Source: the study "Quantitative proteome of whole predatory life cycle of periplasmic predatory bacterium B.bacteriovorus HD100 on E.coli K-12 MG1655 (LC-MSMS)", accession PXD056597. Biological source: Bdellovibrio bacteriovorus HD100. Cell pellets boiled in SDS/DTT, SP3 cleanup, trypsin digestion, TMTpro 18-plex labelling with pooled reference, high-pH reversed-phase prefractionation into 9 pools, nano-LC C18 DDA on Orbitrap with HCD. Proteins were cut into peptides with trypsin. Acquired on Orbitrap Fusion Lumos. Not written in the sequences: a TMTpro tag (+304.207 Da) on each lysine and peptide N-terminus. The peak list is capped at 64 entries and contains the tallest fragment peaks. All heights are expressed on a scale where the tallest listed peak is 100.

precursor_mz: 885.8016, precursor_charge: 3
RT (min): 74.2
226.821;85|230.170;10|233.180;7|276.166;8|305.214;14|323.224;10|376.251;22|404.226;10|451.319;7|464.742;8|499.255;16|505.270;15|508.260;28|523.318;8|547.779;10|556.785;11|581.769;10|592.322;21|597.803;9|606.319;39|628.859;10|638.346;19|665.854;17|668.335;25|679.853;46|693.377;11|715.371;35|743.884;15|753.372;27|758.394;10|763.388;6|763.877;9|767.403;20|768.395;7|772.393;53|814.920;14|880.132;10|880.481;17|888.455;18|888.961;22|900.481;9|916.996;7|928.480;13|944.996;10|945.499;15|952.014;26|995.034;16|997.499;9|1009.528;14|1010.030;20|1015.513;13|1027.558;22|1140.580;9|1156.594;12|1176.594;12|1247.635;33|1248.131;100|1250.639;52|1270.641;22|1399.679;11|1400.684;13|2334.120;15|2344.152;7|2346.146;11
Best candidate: AFDDAKENEFLVYTQTR
ID confidence: near certain
Modifications: only the fixed ones
Chemical formula: C107[13C]14H185N25[15N]4O37
Mass error: -0.3 ppm
Backbone bonds with an ion: 14 of 16
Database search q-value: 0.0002
Protein: Uncharacterized protein (Bd1601, Q6MMM5)
Location: 310-326
Observed mass: 2654.383 Da
Marked peaks: 276.166 = y2, 305.214 = tag ion, 376.251 = b1, 404.226 = y3, 505.270 = y4, 523.318 = b2, 628.859 = b6²⁺, 638.346 = b3, 668.335 = y5, 693.377 = b7²⁺, 753.372 = b4, 767.403 = y6, 814.920 = b9²⁺, 880.132 = p-NH3³⁺, 880.481 = y7, 888.455 = b10²⁺, 888.961 = b10²⁺ iso1, 944.996 = b11²⁺, 945.499 = b11²⁺ iso1, 952.014 = y13²⁺, 1009.528 = y14²⁺, 1010.030 = y14²⁺ iso1, 1027.558 = y8, 1140.580 = y16²⁺, 1156.594 = y9, 1270.641 = y10, 1399.679 = y11, 1400.684 = y11 iso1